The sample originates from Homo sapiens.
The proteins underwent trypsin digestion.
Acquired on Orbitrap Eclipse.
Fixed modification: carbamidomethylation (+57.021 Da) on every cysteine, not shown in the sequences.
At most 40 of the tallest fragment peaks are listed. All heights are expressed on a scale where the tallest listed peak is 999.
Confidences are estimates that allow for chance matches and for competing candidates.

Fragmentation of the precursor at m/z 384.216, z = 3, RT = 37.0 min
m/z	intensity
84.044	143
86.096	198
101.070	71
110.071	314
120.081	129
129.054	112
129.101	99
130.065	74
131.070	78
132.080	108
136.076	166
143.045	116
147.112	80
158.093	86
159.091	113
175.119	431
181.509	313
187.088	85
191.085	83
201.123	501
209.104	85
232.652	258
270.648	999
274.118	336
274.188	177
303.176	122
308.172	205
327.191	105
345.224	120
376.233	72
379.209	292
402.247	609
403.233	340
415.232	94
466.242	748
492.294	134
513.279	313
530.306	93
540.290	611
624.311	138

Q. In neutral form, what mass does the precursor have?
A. The m/z less the proton mass (1.00728), all multiplied by 3, is 1149.626 Da.

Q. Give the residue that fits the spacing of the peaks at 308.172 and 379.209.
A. With a residue mass of 71.037, alanine (A) matches the gap of 71.037.

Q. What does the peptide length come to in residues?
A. Length: 11 residues.

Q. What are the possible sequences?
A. GLHALEQGGLR (confidence 99%)

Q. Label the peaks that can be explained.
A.
175.12 y1
345.22 y3
402.25 y4
530.31 y5
308.17 b3
379.21 b4
492.29 b5
158.09 y1-NH3
513.28 y5-NH3
84.04 imm. E-H2O
86.10 imm. L/I
101.07 imm. Q
110.07 imm. H

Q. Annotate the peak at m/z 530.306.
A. The ion observed at m/z 530.306 is y5. It represents the last 5 residues (QGGLR), charge 1+.

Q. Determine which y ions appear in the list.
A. y1, y3, y4 and y5.